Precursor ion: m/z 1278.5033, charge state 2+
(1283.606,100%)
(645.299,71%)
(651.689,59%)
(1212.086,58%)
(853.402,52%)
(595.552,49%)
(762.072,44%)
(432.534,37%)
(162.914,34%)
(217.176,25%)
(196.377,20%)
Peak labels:
1283.606,y11+
645.299,y5+
Sequence: FEEEDDDDDYPVQAQDGSYYR - low
Precursor neutral mass: 2554.992 Da

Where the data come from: The sample: organism: Carassius carassius. Digest: trypsin. Instrument = Q Exactive.